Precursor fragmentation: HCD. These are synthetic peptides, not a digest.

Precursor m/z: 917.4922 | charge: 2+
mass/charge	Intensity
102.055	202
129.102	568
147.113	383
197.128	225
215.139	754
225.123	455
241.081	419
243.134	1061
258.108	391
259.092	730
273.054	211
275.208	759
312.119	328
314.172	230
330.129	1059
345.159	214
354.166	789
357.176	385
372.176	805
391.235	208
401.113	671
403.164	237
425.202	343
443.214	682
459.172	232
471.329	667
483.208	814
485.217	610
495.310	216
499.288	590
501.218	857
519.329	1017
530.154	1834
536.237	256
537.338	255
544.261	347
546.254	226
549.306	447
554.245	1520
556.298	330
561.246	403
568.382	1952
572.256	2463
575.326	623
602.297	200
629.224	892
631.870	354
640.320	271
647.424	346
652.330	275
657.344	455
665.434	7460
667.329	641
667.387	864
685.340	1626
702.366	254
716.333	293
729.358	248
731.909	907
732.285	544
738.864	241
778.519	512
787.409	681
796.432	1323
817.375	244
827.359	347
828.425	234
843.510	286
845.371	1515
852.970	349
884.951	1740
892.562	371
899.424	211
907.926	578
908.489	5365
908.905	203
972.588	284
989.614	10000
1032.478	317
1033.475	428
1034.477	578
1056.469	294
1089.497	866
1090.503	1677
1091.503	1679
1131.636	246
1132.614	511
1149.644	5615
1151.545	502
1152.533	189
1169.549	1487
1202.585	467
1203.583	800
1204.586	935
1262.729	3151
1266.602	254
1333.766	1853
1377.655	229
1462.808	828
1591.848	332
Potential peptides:
1. ELEEALC(+57.02)PNLPPPVKK - 99%
Modified residues: carbamidomethylation on C7 | Chemical formula: C82H136N20O25S | Monoisotopic mass: 1832.9706 Da | Share of listed intensity explained: 75% | Backbone bonds with an ion: 14 of 15
Fragment annotation: 147.113 (y1); 275.208 (y2); 471.329 (y4); 568.382 (y5); 665.434 (y6); 778.519 (y7); 892.562 (y8); 989.614 (y9); 495.310 (y9(2+)); 1149.644 (y10); 575.326 (y10(2+)); 1262.729 (y11); 631.870 (y11(2+)); 1333.766 (y12); 667.387 (y12(2+)); 1462.808 (y13); 731.909 (y13(2+)); 1591.848 (y14); 796.432 (y14(2+)); 852.970 (y15(2+)); 243.134 (b2); 372.176 (b3); 501.218 (b4); 572.256 (b5); 685.340 (b6); 845.371 (b7); 1056.469 (b9); 1169.549 (b10); 1266.602 (b11); 129.102 (y1-H2O); 972.588 (y9-NH3); 1132.614 (y10-NH3); 225.123 (b2-H2O); 354.166 (b3-H2O); 483.208 (b4-H2O); 554.245 (b5-H2O); 667.329 (b6-H2O); 827.359 (b7-H2O); 1151.545 (b10-H2O); 1152.533 (b10-NH3); 102.055 (a1); 215.139 (a2); 544.261 (a5); 657.344 (a6); 817.375 (a7); 908.489 (precursor-H2O(2+)); 197.128 (int(PV)); 241.081 (int(EE-H2O)); 259.092 (int(EE)); 312.119 (int(EEA-H2O)); 314.172 (int(EAL)); 330.129 (int(EEA)); 345.159 (int(ALC(+57.02))); 391.235 (int(PPPV)); 443.214 (int(LEEA)); 485.217 (int(LC(+57.02)PN)); 519.329 (int(PPPVK))